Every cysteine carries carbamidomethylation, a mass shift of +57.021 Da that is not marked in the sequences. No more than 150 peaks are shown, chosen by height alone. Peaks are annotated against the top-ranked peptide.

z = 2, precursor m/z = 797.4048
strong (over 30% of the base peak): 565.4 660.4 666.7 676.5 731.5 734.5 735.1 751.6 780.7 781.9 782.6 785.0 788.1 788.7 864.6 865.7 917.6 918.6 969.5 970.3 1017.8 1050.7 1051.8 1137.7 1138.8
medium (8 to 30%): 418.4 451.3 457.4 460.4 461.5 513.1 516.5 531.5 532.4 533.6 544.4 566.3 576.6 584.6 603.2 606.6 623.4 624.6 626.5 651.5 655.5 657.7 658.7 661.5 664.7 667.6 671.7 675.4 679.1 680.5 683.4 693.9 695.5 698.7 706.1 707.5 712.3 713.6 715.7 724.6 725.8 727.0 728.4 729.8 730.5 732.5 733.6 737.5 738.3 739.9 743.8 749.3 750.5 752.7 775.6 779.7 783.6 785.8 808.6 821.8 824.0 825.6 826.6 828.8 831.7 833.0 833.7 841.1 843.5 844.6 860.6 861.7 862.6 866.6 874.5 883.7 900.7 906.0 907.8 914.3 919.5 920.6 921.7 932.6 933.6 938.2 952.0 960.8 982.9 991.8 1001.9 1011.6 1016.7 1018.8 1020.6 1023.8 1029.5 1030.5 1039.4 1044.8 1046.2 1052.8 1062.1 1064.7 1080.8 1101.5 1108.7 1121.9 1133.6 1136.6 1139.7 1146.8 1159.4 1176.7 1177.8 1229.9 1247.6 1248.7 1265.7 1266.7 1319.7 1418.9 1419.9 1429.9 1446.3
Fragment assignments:
  418.4 y4
  565.4 y5
  566.3 y5 isotope
  730.5 b7
  751.6 y6
  752.7 y6 isotope
  788.7 precursor-H2O^2+
  843.5 b8
  844.6 b8 isotope
  864.6 y7
  1011.6 b9-H2O
  1029.5 b9
  1030.5 b9 isotope
  1050.7 y8
  1051.8 y8 isotope
  1137.7 y9
  1138.8 y9 isotope
  1176.7 b10
  1177.8 b10 isotope
  1247.6 b11
  1265.7 y10
  1266.7 y10 isotope
Leading candidate: AGAEQSWLWFATVK (confidence 99%)
PTMs: none
Calculated mass: 1592.7987 Da
Error: -2.3 ppm
Bonds covered: 8 of 13
Taxon: Mus musculus
Precursor neutral mass: 1592.795 Da
Residues whose order the peaks leave open: A1-E4, T12-K14

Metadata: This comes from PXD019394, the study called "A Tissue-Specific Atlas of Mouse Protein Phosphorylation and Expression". The biological material was derived from Mus musculus. Enzyme: trypsin. Tandem mass spectra were obtained on LTQ Orbitrap by means of CID fragmentation. Fragment masses are of low resolution, good to about 0.5 m/z.